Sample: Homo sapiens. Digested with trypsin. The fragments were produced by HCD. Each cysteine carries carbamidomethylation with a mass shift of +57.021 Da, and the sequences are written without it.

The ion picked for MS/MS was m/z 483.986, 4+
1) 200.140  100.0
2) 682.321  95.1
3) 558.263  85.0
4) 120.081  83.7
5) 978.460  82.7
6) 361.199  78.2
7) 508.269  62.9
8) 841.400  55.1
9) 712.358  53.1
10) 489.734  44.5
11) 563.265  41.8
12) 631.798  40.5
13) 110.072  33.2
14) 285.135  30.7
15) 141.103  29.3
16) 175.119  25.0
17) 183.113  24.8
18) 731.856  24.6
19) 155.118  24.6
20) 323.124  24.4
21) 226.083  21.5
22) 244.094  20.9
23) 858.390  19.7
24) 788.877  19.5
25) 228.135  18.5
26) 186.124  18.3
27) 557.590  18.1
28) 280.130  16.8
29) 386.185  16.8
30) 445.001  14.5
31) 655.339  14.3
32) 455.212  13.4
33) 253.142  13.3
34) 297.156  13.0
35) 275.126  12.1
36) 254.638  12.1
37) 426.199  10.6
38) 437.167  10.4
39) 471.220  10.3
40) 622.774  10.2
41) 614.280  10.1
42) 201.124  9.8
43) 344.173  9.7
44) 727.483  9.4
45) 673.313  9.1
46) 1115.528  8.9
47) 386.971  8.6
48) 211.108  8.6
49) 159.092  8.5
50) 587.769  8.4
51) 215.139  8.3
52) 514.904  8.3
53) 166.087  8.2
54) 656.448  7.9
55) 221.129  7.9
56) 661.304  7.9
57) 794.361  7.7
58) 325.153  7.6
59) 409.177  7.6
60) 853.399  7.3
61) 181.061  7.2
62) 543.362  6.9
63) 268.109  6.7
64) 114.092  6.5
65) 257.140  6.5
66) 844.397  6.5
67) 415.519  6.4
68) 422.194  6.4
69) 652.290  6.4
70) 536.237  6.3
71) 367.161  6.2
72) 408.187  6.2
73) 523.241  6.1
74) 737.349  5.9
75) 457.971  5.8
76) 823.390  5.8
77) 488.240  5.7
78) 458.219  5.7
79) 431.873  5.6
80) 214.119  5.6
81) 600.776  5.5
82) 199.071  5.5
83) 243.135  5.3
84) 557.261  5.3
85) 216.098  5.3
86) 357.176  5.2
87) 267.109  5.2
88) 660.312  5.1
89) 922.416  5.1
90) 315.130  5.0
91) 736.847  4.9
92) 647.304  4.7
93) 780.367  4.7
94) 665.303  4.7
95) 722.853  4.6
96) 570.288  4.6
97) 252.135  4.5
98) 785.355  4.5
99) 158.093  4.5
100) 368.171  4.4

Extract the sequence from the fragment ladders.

The precursor, m/z 483.986 with charge state 4+, has neutral mass 1931.915 Da.

Starting from water plus a proton (19.018), the y series reads from the C-terminus:
y1 175.119: +156.101 = R
y2 361.199: +186.080 = W
y3 508.269: +147.070 = F
y4 655.339: +147.070 = F
y5 712.358: +57.019 = G
y6 841.400: +129.042 = E
y7 978.460: +137.060 = H
y8 1115.528: +137.068 = H
Interval from the last y ion to the full peptide (MH+): 817.39 = a stretch of undetermined residues

b fragments, read from the N-terminus, starting with one proton (1.007):
b2 228.135: +227.128 = a gap consistent with A + R, or L/I + N, or Q + V
b3 357.176: +129.041 = E
b4 471.220: +114.044 = N
b5 570.288: +99.068 = V

Across the two ladders, b 570.288 to the complement of y 1115.528: 248.11 = a gap consistent with F + T

That gives [227.128]ENV[248.11]HHEGFFWR; these steps do not settle the rest.

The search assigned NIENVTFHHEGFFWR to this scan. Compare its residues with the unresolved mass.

- NI: calculated 227.127, observed 227.128
- TF: calculated 248.116, observed 248.11
The peptide's calculated mass is 1931.907 Da.

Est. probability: 0.99
Marked peaks: 110.07 immonium H, 120.08 immonium F, 158.09 y1-17, 159.09 immonium W, 175.12 y1, 183.11 internal VT-18, 186.12 internal NV-28, 200.14 a2, 201.12 internal VT, 211.11 b2-17, 214.12 internal NV, 215.14 internal IE-28, 216.10 internal EN-28, 226.08 internal EN-18, 228.14 b2, 243.14 internal IE, 244.09 internal EN, 254.64 y3^2, 257.14 internal FH-28, 267.11 internal HE, 275.13 internal HH, 285.14 internal FH, 344.17 y2-17, 357.18 b3, 361.20 y2, 368.17 internal TFH-18, 386.19 internal TFH, 422.19 internal FHH, 455.21 y10^3, 471.22 b4, 488.24 y11^3, 489.73 y7^2, 508.27 y3, 523.24 internal TFHH, 558.26 y8^2, 570.29 b5, 631.80 y9^2, 655.34 y4, 673.31 y10-18^2, 682.32 y10^2, 712.36 y5, 722.85 y11-18^2, 731.86 y11^2, 780.37 y12-17^2, 788.88 y12^2, 823.39 y6-18, 841.40 y6, 844.40 y13-18^2, 853.40 y13^2, 978.46 y7, 1115.53 y8